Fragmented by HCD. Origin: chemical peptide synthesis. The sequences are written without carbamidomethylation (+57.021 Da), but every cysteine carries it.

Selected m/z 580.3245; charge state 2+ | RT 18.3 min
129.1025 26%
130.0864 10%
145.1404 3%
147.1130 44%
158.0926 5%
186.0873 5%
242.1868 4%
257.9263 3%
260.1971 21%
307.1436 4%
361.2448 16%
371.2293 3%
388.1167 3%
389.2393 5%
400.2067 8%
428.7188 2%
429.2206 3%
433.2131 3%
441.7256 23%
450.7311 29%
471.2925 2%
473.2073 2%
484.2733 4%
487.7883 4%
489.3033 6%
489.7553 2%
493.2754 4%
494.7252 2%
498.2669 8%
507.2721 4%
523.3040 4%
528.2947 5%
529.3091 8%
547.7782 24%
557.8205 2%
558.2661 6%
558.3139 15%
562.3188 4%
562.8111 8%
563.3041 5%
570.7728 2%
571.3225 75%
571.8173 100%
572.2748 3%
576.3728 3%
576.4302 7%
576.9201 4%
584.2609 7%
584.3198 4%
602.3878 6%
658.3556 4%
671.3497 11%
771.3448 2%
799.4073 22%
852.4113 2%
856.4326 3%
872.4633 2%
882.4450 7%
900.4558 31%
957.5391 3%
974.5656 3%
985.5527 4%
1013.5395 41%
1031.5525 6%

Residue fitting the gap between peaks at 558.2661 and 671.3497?
Gap 113.0836: leucine or isoleucine (L/I), residue mass 113.0841.

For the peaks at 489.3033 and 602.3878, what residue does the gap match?
The residue mass of leucine or isoleucine (L/I) is 113.0841, which matches the gap of 113.0845.

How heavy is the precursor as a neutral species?
Neutral mass = 2 × (m/z − 1.00728) = 1158.634 Da.

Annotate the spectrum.
147.1130 y1 +K; 260.1971 y2 +L; 361.2448 y3 +T; 489.3033 y4 +Q; 602.3878 y5 +I; 974.5656 y8 +SRE; 487.7883 y8++; 523.3040 y9++ +A; 186.0873 b2 +NA; 429.2206 b4 +SR; 558.2661 b5 +E; 671.3497 b6 +I; 799.4073 b7 +Q; 400.2067 b7++; 900.4558 b8 +T; 450.7311 b8++; 1013.5395 b9 +L; 507.2721 b9++; 129.1025 y1-H2O; 130.0864 y1-NH3; 242.1868 y2-H2O; 471.2925 y4-H2O; 957.5391 y8-NH3; 882.4450 b8-H2O; 441.7256 b8-H2O++; 498.2669 b9-H2O++; 158.0926 a2; 872.4633 a8; 571.3225 prec-H2O++; 571.8173 prec-NH3++

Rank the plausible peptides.
NASREIQTLK 0.99

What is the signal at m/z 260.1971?
The peak at m/z 260.1971 is y2: the last 2 residues (LK), charge 1+.

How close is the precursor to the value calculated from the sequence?
The theoretical value, m/z 580.3251, yields a relative error of -1.1 ppm.